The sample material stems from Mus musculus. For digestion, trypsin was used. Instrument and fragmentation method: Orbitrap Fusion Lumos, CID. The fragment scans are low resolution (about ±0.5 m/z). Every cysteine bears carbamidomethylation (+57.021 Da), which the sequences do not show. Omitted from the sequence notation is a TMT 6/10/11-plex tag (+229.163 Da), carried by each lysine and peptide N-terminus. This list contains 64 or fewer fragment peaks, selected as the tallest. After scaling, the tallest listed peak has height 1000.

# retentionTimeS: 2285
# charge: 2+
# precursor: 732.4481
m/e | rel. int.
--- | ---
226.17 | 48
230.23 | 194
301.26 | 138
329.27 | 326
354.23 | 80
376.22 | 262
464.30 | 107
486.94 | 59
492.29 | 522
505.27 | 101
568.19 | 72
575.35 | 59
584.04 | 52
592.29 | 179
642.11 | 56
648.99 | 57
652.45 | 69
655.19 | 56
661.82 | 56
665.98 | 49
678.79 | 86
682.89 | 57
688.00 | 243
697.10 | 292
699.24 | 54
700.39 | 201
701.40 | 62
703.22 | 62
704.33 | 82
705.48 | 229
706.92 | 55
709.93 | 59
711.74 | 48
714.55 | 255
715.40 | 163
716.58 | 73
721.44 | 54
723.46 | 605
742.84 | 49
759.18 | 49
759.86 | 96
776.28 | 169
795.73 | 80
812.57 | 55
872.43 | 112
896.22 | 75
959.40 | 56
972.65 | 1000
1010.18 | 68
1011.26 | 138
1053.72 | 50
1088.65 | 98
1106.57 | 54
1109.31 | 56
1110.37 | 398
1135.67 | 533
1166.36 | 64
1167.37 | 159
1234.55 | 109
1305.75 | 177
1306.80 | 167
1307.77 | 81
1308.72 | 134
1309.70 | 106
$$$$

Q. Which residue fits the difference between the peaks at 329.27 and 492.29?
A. Gap: 163.02 | Match: tyrosine (Y) | Residue mass: 163.06

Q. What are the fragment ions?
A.
ion	m/z
a1	301.26
b1	329.27
y1	376.22
a2	464.30
y7^2	486.94
b2	492.29
y2	505.27
y3-NH3	575.35
y3	592.29
y4	705.48
p-H2O^2	723.46
y5	776.28
b6	872.43
b7	959.40
y7	972.65
b8	1088.65
y8	1135.67

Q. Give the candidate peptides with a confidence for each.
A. VYPVALSEK
Conf.: 0.99

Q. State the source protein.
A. Nicotinate phosphoribosyltransferase (Naprt, Q8CC86), residues 516 to 524.